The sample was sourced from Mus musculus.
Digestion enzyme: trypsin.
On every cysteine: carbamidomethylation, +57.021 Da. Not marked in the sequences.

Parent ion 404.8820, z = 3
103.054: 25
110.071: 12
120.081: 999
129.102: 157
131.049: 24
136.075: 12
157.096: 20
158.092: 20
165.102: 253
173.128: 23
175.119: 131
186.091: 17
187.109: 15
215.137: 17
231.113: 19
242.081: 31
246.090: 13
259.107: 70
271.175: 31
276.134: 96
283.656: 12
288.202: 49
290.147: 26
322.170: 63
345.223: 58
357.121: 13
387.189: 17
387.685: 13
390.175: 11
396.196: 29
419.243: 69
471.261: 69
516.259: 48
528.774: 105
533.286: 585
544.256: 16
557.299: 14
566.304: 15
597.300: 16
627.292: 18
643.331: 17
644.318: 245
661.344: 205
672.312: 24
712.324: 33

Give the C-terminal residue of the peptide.
Arginine [R].

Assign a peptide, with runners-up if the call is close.
GVDVREPDIGR [probable]

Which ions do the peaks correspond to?
175.119: y1 | 345.223: y3 | 557.299: y5 | 471.261: y8++ | 528.774: y9++ | 157.096: b2 | 158.092: y1-NH3 | 129.102: a2

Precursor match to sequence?
Using the theoretical m/z of 404.8826, one obtains an error of -1.4 ppm.

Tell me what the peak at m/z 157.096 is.
m/z 157.096, ion b2, the first 2 residues (GV), charge 1+.